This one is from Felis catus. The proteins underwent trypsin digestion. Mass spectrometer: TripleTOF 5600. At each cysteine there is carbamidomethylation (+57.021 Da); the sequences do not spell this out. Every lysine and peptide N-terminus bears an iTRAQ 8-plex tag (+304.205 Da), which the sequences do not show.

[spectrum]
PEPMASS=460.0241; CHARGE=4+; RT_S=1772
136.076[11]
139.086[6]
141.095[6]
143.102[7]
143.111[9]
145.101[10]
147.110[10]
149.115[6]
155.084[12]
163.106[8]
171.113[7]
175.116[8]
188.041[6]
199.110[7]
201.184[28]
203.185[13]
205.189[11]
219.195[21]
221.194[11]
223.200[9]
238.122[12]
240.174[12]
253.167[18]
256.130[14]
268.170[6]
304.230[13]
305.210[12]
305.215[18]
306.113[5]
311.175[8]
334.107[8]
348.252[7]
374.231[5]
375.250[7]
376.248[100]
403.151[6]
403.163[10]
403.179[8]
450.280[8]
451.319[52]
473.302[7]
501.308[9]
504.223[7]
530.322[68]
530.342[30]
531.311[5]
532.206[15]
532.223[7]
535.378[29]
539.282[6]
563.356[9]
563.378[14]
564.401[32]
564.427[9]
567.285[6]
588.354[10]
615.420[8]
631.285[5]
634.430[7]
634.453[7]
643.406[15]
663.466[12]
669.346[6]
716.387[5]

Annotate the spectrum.
451.319  y1 +K
564.401  y2 +L
663.466  y3 +V
376.248  b1 +A
473.302  b2 +P
530.322  b3 +G
643.406  b4 +I
348.252  a1
256.130  int. PTG
306.113  int. TGM(+15.99)
334.107  int. GM(+15.99)E
403.163  int. PTGM(+15.99)
532.206  int. PTGM(+15.99)E
305.210  intact tag

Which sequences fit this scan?
APGIPTGM(+15.99)EVLK
Match confidence: 99%
Other possibilities: n/a

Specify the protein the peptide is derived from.
Sulfotransferase (LOC101088902, A0ABI7ZWZ8), residues 86 to 97.

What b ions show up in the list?
b1, b2, b3 and b4.

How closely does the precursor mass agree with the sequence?
The calculated m/z comes out at 460.0233, for an error of +1.8 ppm.

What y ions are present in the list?
y1, y2 and y3.